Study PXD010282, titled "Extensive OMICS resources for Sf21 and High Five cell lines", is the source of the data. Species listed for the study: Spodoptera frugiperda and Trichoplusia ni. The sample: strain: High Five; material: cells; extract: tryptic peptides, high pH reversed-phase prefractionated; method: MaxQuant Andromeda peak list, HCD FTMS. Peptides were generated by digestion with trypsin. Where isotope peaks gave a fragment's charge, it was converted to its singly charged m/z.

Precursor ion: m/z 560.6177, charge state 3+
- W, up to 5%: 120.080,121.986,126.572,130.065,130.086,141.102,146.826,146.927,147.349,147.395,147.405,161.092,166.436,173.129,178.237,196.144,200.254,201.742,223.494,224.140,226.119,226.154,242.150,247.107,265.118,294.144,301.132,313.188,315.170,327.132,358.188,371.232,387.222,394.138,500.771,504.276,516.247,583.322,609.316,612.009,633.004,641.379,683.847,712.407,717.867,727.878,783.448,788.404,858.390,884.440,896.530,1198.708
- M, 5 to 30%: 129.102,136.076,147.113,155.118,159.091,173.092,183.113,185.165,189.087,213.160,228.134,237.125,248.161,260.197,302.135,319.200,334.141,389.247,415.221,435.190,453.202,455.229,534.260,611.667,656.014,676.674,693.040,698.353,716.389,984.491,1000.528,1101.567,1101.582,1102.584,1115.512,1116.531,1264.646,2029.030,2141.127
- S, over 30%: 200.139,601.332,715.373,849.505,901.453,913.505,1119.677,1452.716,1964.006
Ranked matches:
- NISTYTVWNPDNKK	99%
PTMs: none
Chemical formula: C75H114N20O24
Monoisotopic mass: 1678.8315 Da
Precursor mass error: -0.1 ppm
Matched intensity: 41%
Organism: Trichoplusia ni
Neutral mass: 1678.831 Da
Residues whose order the peaks leave open: N1-I2, N12-K13
Assigned peaks: 129.102 (y1-H2O+) | 130.086 (y1-NH3+) | 136.076 (Imm-Y) | 147.113 (y1+) | 159.091 (Imm-W) | 200.139 (a2+) | 228.134 (b2+) | 315.170 (b3+) | 327.132 (int(NPD)) | 358.188 (y6++) | 389.247 (y3+) | 453.202 (int(STYT)) | 500.771 (y8++) | 504.276 (y4+) | 583.322 (y5-H2O+) | 601.332 (y5+) | 698.353 (y6-NH3+) | 715.373 (y6+) | 717.867 (y12-H2O++) | 884.440 (y7-NH3+) | 901.453 (y7+) | 1000.528 (y8+) | 1101.567 (y9+) | 1264.646 (y10+) | 1452.716 (y12+)